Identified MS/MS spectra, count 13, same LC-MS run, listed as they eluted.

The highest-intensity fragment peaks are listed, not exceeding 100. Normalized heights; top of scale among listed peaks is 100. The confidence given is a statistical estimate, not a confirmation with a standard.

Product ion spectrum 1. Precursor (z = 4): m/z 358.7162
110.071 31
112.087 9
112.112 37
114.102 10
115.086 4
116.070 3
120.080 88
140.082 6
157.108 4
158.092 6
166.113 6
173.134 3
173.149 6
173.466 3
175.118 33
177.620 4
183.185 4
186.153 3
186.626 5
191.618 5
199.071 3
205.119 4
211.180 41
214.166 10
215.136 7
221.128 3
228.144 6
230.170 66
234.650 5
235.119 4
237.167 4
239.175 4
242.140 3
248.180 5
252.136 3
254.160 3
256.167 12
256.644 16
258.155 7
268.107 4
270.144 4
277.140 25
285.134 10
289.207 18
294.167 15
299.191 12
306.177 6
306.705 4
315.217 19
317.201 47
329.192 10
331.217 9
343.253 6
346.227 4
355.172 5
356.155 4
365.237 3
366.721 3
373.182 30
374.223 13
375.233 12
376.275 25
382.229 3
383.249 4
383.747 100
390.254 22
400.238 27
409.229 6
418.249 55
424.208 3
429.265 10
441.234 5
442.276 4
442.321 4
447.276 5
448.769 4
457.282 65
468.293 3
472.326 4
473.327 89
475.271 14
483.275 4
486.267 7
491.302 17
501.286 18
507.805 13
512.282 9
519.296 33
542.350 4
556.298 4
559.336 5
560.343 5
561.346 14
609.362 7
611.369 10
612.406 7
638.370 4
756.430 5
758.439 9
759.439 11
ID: (tmt)-STTFHRPK(tmt)
P(correct): 0.99
Calculated monoisotopic mass: 1430.8400 Da; Mass error: -3.0 ppm; Protein match: 60S ribosomal protein L25-like protein (CTHT_0023650, G0S507); Organism: Chaetomium thermophilum
Peak annotations:
mz,ion
376.275,y1
473.327,y2
237.167,y2++
315.217,y3++
383.747,y4++
256.167,y4+++
457.282,y5++
507.805,y6++
317.201,b1
418.249,b2
519.296,b3
612.406,y3-NH3
306.705,y3-NH3++
375.233,y4-NH3++
448.769,y5-NH3++
400.238,b2-H2O
501.286,b3-H2O
289.207,a1
390.254,a2
491.302,a3
254.160,internal RP
285.134,internal FH
294.167,internal HR
441.234,internal FHR
110.071,imm. H
112.087,imm. R-NH3
120.080,imm. F
230.170,cleaved tag

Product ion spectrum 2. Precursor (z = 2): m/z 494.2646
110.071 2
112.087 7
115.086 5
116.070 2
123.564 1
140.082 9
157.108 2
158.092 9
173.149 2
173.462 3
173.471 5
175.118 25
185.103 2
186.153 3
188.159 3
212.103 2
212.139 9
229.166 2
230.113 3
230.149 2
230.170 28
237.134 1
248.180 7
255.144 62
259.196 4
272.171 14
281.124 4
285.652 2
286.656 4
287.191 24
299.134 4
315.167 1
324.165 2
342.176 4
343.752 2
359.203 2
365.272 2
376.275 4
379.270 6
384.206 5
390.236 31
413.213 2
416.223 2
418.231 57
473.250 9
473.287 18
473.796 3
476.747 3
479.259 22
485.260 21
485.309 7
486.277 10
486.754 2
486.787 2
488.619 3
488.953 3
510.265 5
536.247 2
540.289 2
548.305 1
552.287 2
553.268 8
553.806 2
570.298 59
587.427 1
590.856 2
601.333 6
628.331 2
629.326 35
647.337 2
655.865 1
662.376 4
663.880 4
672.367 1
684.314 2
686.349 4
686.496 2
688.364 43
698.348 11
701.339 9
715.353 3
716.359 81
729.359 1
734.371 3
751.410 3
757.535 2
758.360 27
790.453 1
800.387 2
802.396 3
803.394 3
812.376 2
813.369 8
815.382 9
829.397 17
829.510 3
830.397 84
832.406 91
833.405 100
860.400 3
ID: (tmt)-GMPGGSPR
P(correct): 0.99
Calculated monoisotopic mass: 986.5170 Da; Mass error: -2.4 ppm; Protein match: Prohibitin (CTHT_0057460, G0SCJ5); Organism: Chaetomium thermophilum
Peak annotations:
mz,ion
175.118,y1
272.171,y2
359.203,y3
416.223,y4
473.250,y5
570.298,y6
285.652,y6++
701.339,y7
287.191,b1
418.231,b2
629.326,b5
716.359,b6
157.108,y1-H2O
158.092,y1-NH3
255.144,y2-NH3
342.176,y3-NH3
552.287,y6-H2O
553.268,y6-NH3
684.314,y7-NH3
698.348,b6-H2O
259.196,a1
390.236,a2
601.333,a5
688.364,a6
485.260,precursor-H2O++
212.103,internal PGG
299.134,internal PGGS
112.087,imm. R-NH3
230.170,cleaved tag

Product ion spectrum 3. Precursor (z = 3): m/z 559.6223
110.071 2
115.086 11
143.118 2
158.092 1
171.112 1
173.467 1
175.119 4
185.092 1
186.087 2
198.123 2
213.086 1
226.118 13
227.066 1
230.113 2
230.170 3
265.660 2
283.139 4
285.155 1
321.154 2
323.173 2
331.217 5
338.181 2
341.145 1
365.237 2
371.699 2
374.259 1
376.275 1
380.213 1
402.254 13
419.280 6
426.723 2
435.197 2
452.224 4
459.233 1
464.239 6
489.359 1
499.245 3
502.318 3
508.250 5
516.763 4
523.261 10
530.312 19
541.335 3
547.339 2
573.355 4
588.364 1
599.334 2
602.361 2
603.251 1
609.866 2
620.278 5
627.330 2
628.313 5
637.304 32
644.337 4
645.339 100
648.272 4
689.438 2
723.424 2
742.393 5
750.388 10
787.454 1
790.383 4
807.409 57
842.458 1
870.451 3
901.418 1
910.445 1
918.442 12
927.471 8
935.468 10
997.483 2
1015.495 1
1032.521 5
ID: (tmt)-TAQDPQGLNANYR
P(correct): 0.99
Calculated monoisotopic mass: 1675.8481 Da; Mass error: -1.8 ppm; Protein match: C2H2-type domain-containing protein (CTHT_0025430, G0S5Z1); Organism: Chaetomium thermophilum
Peak annotations:
mz,ion
175.119,y1
338.181,y2
452.224,y3
523.261,y4
637.304,y5
750.388,y6
807.409,y7
935.468,y8
1032.521,y9
516.763,y9++
331.217,b1
402.254,b2
530.312,b3
645.339,b4
742.393,b5
870.451,b6
927.471,b7
158.092,y1-NH3
321.154,y2-NH3
435.197,y3-NH3
620.278,y5-NH3
790.383,y7-NH3
918.442,y8-NH3
1015.495,y9-NH3
508.250,y9-NH3++
627.330,b4-H2O
628.313,b4-NH3
910.445,b7-NH3
374.259,a2
502.318,a3
842.458,a6
143.118,internal GL-CO
171.112,internal GL
185.092,internal DP-CO
186.087,internal QG
198.123,internal PQ-CO
213.086,internal DP
226.118,internal PQ
283.139,internal PQG
285.155,internal GLN
341.145,internal QDP
230.170,cleaved tag

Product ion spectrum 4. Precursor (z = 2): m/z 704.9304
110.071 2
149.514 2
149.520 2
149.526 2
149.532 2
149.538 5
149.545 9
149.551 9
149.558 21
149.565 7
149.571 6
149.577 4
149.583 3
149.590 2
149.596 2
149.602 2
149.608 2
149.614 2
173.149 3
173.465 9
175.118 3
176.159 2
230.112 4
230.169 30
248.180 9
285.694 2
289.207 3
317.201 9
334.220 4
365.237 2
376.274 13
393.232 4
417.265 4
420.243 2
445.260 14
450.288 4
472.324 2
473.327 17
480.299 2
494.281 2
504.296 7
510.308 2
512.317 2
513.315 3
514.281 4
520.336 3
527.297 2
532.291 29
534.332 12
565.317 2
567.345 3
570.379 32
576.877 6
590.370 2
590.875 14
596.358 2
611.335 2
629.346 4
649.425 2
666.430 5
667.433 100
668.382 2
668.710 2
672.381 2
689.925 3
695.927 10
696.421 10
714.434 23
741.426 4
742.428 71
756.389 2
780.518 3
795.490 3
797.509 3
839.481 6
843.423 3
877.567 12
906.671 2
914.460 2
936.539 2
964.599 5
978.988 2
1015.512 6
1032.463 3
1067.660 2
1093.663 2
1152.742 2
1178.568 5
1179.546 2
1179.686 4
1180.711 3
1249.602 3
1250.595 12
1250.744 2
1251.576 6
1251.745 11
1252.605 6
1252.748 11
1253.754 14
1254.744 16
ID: (tmt)-SQSPLPPPK(tmt)
P(correct): 0.99
Calculated monoisotopic mass: 1407.8491 Da; Mass error: -2.1 ppm; Protein match: Meiotically up-regulated protein Msb1/Mug8 domain-containing protein (CTHT_0057410, G0SCJ0); Organism: Chaetomium thermophilum
Peak annotations:
mz,ion
376.274,y1
473.327,y2
570.379,y3
667.433,y4
334.220,y4++
780.518,y5
877.567,y6
964.599,y7
317.201,b1
445.260,b2
532.291,b3
629.346,b4
742.428,b5
839.481,b6
936.539,b7
649.425,y4-H2O
514.281,b3-H2O
611.335,b4-H2O
289.207,a1
417.265,a2
504.296,a3
714.434,a5
695.927,precursor-H2O++
696.421,precursor-NH3++
230.169,cleaved tag
Another precursor seems to contribute: (tmt)-YTASC(cam)GYK(tmt)/2 at m/z 704.37, with b2 494.281, b3 565.317, y3 596.358, y4 756.389, y5 843.423, y6 914.460, y7 1015.512, b7 1032.463

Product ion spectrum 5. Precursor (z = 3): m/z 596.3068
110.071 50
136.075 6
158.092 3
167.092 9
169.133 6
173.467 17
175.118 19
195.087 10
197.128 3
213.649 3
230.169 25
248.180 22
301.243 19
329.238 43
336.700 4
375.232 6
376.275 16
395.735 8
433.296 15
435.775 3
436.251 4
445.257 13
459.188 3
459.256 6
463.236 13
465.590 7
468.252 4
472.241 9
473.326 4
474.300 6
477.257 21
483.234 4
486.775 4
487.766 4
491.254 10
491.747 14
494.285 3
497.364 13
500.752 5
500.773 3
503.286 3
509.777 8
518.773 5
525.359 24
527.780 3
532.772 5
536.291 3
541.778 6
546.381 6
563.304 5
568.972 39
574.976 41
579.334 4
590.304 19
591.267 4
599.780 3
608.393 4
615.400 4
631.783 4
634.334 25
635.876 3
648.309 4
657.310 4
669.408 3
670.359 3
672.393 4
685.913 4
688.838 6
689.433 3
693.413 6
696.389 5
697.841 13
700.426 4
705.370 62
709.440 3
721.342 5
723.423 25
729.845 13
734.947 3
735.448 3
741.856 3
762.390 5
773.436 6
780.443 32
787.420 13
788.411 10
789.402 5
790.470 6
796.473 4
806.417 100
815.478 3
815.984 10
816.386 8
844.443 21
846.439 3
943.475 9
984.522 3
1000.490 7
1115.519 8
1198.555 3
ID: (tmt)-VPVM(ox)DGHTAC(cam)VSLR
P(correct): 0.99
Calculated monoisotopic mass: 1785.9069 Da; Mass error: -4.6 ppm; Protein match: Aspartate-semialdehyde dehydrogenase (CTHT_0014710, G0S1T1); Organism: Chaetomium thermophilum
Peak annotations:
mz,ion
175.118,y1
375.232,y3
474.300,y4
634.334,y5
705.370,y6
806.417,y7
943.475,y8
472.241,y8++
1000.490,y9
500.752,y9++
1115.519,y10
631.783,y11++
729.845,y13++
329.238,b1
525.359,b3
672.393,b4
787.420,b5
844.443,b6
491.254,b7++
541.778,b8++
657.310,b10++
158.092,y1-NH3
788.411,y7-H2O
463.236,y8-H2O++
491.747,y9-H2O++
1198.555,y11-CH4SO
599.780,y11-CH4SO++
608.393,b4-CH4SO
723.423,b5-CH4SO
780.443,b6-CH4SO
532.772,b8-H2O++
648.309,b10-H2O++
697.841,b11-H2O++
301.243,a1
497.364,a3
574.976,precursor-CH4SO+++
590.304,precursor-H2O+++
167.092,internal GH-CO
169.133,internal PV-CO
195.087,internal GH
197.128,internal PV
459.188,internal PVM(ox)D
110.071,imm. H
230.169,cleaved tag

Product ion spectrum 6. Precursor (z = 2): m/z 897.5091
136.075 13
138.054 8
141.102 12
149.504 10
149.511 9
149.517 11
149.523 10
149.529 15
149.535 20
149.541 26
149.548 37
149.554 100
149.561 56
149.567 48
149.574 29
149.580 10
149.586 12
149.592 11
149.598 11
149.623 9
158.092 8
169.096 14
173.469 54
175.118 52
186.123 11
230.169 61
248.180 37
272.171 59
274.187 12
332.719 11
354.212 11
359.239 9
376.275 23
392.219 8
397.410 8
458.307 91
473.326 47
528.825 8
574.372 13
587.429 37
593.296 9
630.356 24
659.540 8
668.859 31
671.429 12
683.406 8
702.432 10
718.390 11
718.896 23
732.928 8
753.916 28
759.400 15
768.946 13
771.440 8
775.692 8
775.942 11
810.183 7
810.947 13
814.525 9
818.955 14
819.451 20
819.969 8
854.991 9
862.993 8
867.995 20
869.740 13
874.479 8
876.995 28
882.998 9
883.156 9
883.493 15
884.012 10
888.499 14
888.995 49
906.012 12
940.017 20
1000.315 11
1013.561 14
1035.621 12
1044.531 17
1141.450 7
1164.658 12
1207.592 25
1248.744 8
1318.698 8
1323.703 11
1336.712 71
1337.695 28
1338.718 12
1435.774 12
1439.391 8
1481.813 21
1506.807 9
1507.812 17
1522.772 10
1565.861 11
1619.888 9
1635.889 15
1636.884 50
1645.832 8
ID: (tmt)-K(tmt)YGVEEGDVALR
P(correct): 0.99
Calculated monoisotopic mass: 1793.0089 Da; Mass error: -2.9 ppm; Protein match: Alpha-keto ester reductase-like protein (CTHT_0006030, G0RYA8); Organism: Chaetomium thermophilum
Peak annotations:
mz,ion
175.118,y1
359.239,y3
458.307,y4
630.356,y6
759.400,y7
1044.531,y10
1207.592,y11
587.429,b1
1035.621,b5
1164.658,b6
1336.712,b8
668.859,b8++
1435.774,b9
718.390,b9++
1506.807,b10
753.916,b10++
1619.888,b11
158.092,y1-NH3
1318.698,b8-H2O
888.499,precursor-H2O++
888.995,precursor-NH3++
136.075,imm. Y
230.169,cleaved tag

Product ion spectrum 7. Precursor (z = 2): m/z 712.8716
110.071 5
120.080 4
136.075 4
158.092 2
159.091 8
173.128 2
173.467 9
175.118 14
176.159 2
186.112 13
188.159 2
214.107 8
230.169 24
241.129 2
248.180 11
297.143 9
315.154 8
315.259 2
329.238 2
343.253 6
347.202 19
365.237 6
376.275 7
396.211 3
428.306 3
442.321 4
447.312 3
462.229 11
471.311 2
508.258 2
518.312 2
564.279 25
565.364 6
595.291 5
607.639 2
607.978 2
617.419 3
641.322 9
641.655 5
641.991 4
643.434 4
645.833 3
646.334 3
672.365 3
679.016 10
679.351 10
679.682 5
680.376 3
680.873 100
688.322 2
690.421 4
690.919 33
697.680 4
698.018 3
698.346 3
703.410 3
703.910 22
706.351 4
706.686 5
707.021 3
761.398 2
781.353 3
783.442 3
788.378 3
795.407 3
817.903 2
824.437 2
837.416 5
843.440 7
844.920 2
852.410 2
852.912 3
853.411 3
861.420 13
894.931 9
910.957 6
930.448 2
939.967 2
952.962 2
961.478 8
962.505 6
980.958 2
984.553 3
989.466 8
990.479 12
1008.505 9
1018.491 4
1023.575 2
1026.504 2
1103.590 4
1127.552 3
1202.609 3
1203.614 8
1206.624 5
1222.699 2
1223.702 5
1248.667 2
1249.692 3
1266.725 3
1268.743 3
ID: (tmt)-LQENEFLM(ox)R
P(correct): 0.90
Calculated monoisotopic mass: 1423.7332 Da; Mass error: -3.2 ppm; Protein match: Importin N-terminal domain-containing protein (CTHT_0061850, G0SFF4); Organism: Chaetomium thermophilum
Peak annotations:
mz,ion
175.118,y1
343.253,b1
471.311,b2
843.440,b5
1103.590,b7
158.092,y1-NH3
1018.491,y8-CH4SO
315.259,a1
680.873,precursor-CH4SO++
120.080,imm. F
230.169,cleaved tag

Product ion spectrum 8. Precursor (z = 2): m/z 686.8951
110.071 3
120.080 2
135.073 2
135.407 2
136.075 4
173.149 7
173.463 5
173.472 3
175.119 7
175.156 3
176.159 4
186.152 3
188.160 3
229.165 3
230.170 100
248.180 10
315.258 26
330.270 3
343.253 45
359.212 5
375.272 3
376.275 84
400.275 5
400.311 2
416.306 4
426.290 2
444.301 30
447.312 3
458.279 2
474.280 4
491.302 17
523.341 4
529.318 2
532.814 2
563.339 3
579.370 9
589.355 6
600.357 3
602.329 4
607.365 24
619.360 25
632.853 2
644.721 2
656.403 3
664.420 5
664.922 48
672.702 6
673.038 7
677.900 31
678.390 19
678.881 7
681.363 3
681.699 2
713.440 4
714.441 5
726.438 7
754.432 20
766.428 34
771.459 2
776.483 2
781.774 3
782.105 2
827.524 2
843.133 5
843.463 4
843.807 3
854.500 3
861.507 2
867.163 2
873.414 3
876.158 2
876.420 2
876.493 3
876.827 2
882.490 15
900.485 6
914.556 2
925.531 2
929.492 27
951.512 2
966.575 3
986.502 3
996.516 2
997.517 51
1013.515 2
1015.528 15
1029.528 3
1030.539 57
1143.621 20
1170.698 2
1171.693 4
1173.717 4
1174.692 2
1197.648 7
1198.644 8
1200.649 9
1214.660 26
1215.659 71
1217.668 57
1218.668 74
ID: (tmt)-LTYFQDK(tmt)
P(correct): 0.99
Calculated monoisotopic mass: 1371.7804 Da; Mass error: -3.5 ppm; Protein match: L-type lectin-like domain-containing protein (CTHT_0023750, G0S517); Organism: Chaetomium thermophilum
Peak annotations:
mz,ion
376.275,y1
491.302,y2
619.360,y3
766.428,y4
929.492,y5
1030.539,y6
343.253,b1
444.301,b2
607.365,b3
754.432,b4
882.490,b5
997.517,b6
474.280,y2-NH3
602.329,y3-NH3
1013.515,y6-NH3
426.290,b2-H2O
589.355,b3-H2O
315.258,a1
416.306,a2
579.370,a3
726.438,a4
854.500,a5
120.080,imm. F
136.075,imm. Y
230.170,cleaved tag

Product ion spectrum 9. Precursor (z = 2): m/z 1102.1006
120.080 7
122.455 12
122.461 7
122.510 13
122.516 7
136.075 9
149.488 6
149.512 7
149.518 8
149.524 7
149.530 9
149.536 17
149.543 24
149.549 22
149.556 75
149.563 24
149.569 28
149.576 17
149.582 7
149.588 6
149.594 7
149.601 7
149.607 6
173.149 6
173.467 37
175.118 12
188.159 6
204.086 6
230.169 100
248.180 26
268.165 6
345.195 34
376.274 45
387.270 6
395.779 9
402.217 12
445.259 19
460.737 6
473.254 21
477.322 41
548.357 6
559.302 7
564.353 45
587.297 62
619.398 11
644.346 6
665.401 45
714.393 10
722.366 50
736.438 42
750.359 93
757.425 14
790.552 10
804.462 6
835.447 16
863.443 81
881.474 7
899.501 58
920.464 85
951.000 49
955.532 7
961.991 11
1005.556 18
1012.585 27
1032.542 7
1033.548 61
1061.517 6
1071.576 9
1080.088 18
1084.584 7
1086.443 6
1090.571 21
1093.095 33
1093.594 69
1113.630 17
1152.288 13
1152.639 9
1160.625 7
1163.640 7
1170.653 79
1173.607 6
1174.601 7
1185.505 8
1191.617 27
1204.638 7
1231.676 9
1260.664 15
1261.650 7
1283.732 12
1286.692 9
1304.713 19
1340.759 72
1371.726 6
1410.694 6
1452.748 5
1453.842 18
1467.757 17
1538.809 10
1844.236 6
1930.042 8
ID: (tmt)-DGANYLGIGTIYATSTK(tmt)
P(correct): 0.99
Calculated monoisotopic mass: 2202.1938 Da; Mass error: -3.2 ppm; Protein match: Thiamine biosynthetic bifunctional enzyme-like protein (CTHT_0024040, G0S545); Organism: Chaetomium thermophilum
Peak annotations:
mz,ion
376.274,y1
477.322,y2
564.353,y3
665.401,y4
736.438,y5
899.501,y6
1012.585,y7
1113.630,y8
1170.653,y9
1283.732,y10
1340.759,y11
1453.842,y12
345.195,b1
402.217,b2
473.254,b3
587.297,b4
750.359,b5
863.443,b6
920.464,b7
1033.548,b8
1090.571,b9
1191.617,b10
1467.757,b12
1538.809,b13
1152.639,y9-H2O
1173.607,b10-H2O
1174.601,b10-NH3
1286.692,b11-H2O
445.259,a3
559.302,a4
722.366,a5
835.447,a6
1005.556,a8
1093.095,precursor-H2O++
1093.594,precursor-NH3++
136.075,imm. Y
230.169,cleaved tag

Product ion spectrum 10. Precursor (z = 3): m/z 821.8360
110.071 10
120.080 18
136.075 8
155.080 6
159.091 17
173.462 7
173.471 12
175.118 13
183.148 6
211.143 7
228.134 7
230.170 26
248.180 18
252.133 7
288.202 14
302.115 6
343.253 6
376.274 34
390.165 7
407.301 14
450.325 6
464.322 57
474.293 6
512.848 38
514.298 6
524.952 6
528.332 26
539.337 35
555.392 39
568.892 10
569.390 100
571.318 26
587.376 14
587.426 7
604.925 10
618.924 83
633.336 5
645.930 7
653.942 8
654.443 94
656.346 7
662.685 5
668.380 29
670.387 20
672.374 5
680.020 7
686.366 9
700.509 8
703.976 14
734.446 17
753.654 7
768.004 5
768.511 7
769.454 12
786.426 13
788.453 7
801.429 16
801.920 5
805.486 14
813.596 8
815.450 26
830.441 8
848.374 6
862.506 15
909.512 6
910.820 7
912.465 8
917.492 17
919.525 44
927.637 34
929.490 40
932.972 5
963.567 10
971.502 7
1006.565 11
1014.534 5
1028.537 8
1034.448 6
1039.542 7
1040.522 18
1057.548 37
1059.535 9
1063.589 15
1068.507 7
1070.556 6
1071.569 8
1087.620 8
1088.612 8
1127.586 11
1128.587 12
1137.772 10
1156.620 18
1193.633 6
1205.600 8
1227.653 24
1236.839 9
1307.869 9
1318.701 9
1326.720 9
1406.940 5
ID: (tmt)-K(tmt)LLNPLVAVQNFEYK(tmt)
P(correct): 0.99
Calculated monoisotopic mass: 2462.4870 Da; Mass error: -0.3 ppm; Protein match: Chitin synthase (CTHT_0051660, G0SDG1); Organism: Chaetomium thermophilum
Peak annotations:
mz,ion
376.274,y1
539.337,y2
668.380,y3
815.450,y4
929.490,y5
1057.548,y6
1156.620,y7
1227.653,y8
1326.720,y9
587.426,b1
700.509,b2
813.596,b3
407.301,b3++
927.637,b4
464.322,b4++
512.848,b5++
1137.772,b6
569.390,b6++
1236.839,b7
618.924,b7++
1307.869,b8
654.443,b8++
1406.940,b9
703.976,b9++
768.004,b10++
912.465,y5-NH3
1039.542,y6-H2O
1040.522,y6-NH3
645.930,b8-NH3++
183.148,internal PL-CO
211.143,internal PL
228.134,internal LN
120.080,imm. F
136.075,imm. Y
230.170,cleaved tag
768.511,b10++ M+1

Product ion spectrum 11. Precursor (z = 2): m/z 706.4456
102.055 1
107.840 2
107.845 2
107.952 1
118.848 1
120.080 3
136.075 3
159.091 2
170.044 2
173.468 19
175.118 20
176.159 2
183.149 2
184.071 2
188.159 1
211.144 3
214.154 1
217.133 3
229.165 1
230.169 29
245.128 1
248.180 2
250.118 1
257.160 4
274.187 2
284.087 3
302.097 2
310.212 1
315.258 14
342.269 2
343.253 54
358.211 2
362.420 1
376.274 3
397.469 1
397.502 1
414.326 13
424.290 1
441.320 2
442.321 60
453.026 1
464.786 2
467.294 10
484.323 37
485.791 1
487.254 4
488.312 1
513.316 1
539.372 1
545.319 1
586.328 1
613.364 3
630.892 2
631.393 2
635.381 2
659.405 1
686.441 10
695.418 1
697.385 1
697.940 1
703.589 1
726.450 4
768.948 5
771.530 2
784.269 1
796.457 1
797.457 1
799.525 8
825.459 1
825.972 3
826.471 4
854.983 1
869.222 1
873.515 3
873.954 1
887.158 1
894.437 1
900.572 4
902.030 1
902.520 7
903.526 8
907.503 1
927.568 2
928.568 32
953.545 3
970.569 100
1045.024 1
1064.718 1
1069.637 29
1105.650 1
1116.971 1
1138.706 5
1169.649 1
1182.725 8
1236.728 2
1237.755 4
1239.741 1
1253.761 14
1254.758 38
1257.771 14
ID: (tmt)-LVPFLEPLVR
P(correct): 0.99
Calculated monoisotopic mass: 1410.8802 Da; Mass error: -2.5 ppm; Protein match: Delta-aminolevulinic acid dehydratase (CTHT_0051940, G0SDI8); Organism: Chaetomium thermophilum
Peak annotations:
mz,ion
175.118,y1
274.187,y2
484.323,y4
613.364,y5
726.450,y6
873.515,y7
970.569,y8
485.791,y8++
1069.637,y9
343.253,b1
442.321,b2
539.372,b3
686.441,b4
799.525,b5
928.568,b6
1138.706,b8
257.160,y2-NH3
467.294,y4-NH3
953.545,y8-NH3
315.258,a1
414.326,a2
771.530,a5
900.572,a6
183.149,internal PL-CO
211.144,internal PL
217.133,internal PF-CO
245.128,internal PF
310.212,internal PLV
358.211,internal PFL
487.254,internal PFLE
697.385,internal PFLEPL
102.055,imm. E
120.080,imm. F
230.169,cleaved tag

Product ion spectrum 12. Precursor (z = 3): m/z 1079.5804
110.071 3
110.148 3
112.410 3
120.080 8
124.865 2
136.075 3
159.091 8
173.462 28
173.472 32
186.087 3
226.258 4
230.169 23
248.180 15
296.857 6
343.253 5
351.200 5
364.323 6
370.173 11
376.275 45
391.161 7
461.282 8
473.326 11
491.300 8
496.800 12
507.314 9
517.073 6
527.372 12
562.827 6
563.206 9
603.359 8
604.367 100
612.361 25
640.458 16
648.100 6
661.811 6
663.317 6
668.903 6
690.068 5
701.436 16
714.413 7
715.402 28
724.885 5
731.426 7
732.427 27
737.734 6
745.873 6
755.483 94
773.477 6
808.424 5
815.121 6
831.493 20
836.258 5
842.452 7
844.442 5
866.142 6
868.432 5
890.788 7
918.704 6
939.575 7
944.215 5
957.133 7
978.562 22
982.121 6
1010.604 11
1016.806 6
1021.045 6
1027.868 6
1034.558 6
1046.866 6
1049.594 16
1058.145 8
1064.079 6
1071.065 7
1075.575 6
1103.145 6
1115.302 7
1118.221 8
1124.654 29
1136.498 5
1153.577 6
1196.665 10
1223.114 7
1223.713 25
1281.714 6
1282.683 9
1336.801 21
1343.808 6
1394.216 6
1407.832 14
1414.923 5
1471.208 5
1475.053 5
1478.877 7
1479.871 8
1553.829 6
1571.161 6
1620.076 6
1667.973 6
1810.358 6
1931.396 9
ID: (tmt)-ILALDPSANVIAAGDFNEFAFVQPMK(tmt)
P(correct): 0.99
Calculated monoisotopic mass: 3235.7357 Da; Mass error: -5.0 ppm; Protein match: Endonuclease/exonuclease/phosphatase domain-containing protein (CTHT_0064350, G0SEN2); Organism: Chaetomium thermophilum
Peak annotations:
mz,ion
376.275,y1
507.314,y2
604.367,y3
732.427,y4
831.493,y5
978.562,y6
1049.594,y7
1196.665,y8
343.253,b1
527.372,b3
640.458,b4
755.483,b5
939.575,b7
1010.604,b8
1124.654,b9
1223.713,b10
1336.801,b11
1407.832,b12
1478.877,b13
714.413,y4-H2O
715.402,y4-NH3
186.087,internal AN
370.173,internal PSAN
391.161,internal FNE
120.080,imm. F
230.169,cleaved tag
1479.871,b13 M+1

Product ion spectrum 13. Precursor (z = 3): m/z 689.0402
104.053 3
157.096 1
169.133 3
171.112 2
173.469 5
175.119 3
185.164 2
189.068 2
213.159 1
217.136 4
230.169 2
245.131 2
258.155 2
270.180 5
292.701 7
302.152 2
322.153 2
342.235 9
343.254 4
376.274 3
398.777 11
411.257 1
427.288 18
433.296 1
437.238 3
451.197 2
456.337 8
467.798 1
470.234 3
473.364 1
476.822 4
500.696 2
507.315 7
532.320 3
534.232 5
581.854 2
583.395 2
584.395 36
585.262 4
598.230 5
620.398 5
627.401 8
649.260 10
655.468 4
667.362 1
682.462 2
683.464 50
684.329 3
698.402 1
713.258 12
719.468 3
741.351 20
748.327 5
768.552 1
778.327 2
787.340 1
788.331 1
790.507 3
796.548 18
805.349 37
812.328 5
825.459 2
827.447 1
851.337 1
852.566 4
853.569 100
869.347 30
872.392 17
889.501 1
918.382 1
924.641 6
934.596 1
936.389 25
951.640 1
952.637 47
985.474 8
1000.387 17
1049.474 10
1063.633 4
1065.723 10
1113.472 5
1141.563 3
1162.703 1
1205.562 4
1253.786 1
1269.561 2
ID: (tmt)-LIQVLGVLMGVDM(ox)EM(ox)R
P(correct): 0.99
Calculated monoisotopic mass: 2064.0984 Da; Mass error: +0.2 ppm; Protein match: Putative heat shock protein (CTHT_0055270, G0SBY8); Organism: Chaetomium thermophilum
Peak annotations:
mz,ion
175.119,y1
322.153,y2
451.197,y3
598.230,y4
713.258,y5
812.328,y6
869.347,y7
1000.387,y8
500.696,y8++
1113.472,y9
1269.561,y11
343.254,b1
456.337,b2
584.395,b3
683.464,b4
796.548,b5
853.569,b6
952.637,b7
1065.723,b8
1253.786,b10
258.155,y2-CH4SO
534.232,y4-CH4SO
649.260,y5-CH4SO
748.327,y6-CH4SO
805.349,y7-CH4SO
851.337,y7-H2O
936.389,y8-CH4SO
1049.474,y9-CH4SO
1205.562,y11-CH4SO
655.468,a4
768.552,a5
924.641,a7
157.096,internal GV
171.112,internal LG
185.164,internal VL-CO
189.068,internal MG
213.159,internal VL
217.136,internal LM-CO
245.131,internal LM
270.180,internal VLG
302.152,internal LMG
104.053,imm. M
230.169,cleaved tag
Another precursor seems to contribute: (tmt)-LGLNPPIEVLAVLMK(tmt)/3 at m/z 689.10, with y1 376.274, y2 507.315, y3 620.398, b4 627.401, y4 719.468, y5 790.507, b7 934.596, b8 1063.633, b9 1162.703

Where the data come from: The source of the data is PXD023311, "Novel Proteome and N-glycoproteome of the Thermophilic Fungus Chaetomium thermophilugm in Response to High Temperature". Sample from Thermochaetoides thermophila. Recorded for this sample: strain: CGMCC 3.17990; material: mycelium; medium: CCM medium; time: 3 days growth; temperature: 30, 50 and 55 °C mixed in one TMT set; fraction: 14. Enzyme used for proteolysis: trypsin. Note that the data were acquired on Q Exactive Plus with HCD fragmentation.